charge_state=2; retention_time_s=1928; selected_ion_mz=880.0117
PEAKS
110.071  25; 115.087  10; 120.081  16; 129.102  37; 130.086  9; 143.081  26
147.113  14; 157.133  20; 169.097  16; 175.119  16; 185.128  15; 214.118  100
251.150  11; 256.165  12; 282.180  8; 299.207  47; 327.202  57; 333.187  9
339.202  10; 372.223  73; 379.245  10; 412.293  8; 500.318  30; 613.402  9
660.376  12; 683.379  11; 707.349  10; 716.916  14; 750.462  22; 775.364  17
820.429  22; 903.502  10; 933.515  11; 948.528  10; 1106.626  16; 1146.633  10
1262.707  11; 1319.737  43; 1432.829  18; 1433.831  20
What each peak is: y1 +K (147.11), y4 +PGA (372.22), y5 +K (500.32), y6 +I (613.40), y7 +H (750.46), y10 +DQI (1106.63), y13 +GGV (1319.74), y13(2+) (660.38), y14 +L (1432.83), y14(2+) (716.92), b2 +AA (143.08), b3 +A (214.12), b4 +I (327.20), b12 (1146.63), y1-H2O (129.10), y1-NH3 (130.09), a2 (115.09), a4 (299.21), int AI-CO (157.13), int AI (185.13), int IH (251.15), int AAI (256.17), int HIK (379.25), imm. H (110.07), y14 M+1 (1433.83)
Potential peptides:
#1 AAAILGGVDQIHIKPGAK (prob. 99%)
Modified residues: none | Elemental formula: C79H135N23O22 | Calculated monoisotopic mass: 1758.0152 Da | Backbone bonds with an ion: 10 of 17 | Source protein: rRNA 2'-O-methyltransferase fibrillarin (FBL, P22087) | Taxon: Homo sapiens | Observed mass: 1758.009 Da | Residues whose order the peaks leave open: G6-V8, D9-I11, P15-A17

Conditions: The sample was prepared from Homo sapiens. Conditions of this sample: run type: fraction series; strain: MHCC97H; material: cells; health: hepatocellular carcinoma; method: Q Exactive, data-dependent LC-MS/MS. Fragmentation method: HCD.